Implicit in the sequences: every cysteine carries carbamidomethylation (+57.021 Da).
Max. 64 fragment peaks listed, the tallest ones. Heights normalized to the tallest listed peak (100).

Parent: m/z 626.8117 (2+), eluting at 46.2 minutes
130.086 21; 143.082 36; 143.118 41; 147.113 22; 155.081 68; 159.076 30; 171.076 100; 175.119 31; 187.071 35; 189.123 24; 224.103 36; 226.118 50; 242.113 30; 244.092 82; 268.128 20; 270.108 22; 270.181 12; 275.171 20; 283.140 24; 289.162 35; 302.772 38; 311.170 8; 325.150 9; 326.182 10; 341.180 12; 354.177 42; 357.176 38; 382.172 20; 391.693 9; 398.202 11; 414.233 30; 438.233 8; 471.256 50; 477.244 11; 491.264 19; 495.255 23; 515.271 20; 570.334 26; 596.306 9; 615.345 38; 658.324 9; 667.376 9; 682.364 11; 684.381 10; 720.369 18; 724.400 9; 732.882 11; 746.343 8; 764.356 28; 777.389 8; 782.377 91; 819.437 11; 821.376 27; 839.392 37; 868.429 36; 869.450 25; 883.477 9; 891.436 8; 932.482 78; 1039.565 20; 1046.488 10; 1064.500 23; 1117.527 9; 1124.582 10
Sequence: GETGPSGPVGPAGAV, high, 99%
Mods: none | Formula: C53H85N15O20 | Monoisotopic mass: 1251.6095 Da | Backbone bonds with an ion: 6 of 14 | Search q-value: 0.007 | Taxon: Homo sapiens | Stretches of unproven order: G1-E2, T3-S6, P8-V9, P11-G13, A14-V15
Explained peaks:
159.076 → a2
187.071 → b2
189.123 → y2
224.103 → int. GPS-H2O
226.118 → int. GPA
242.113 → int. GPS
270.108 → b3-H2O
283.140 → int. GPAG
311.170 → int. GPVG
341.180 → int. SGPV
414.233 → y5
438.233 → int. PSGPV
471.256 → y6
495.255 → int. PSGPVG
667.376 → y8
724.400 → y9
764.356 → b9-H2O
782.377 → b9
821.376 → b10-H2O
839.392 → b10
1046.488 → b13-H2O
1064.500 → b13
1117.527 → b14-H2O

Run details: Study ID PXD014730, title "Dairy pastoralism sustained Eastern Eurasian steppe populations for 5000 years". Sample organism: Homo sapiens. The sample: material: dental calculus; extract: demineralized, SP3 protein extraction. Digestion: trypsin. Spectra from Q Exactive.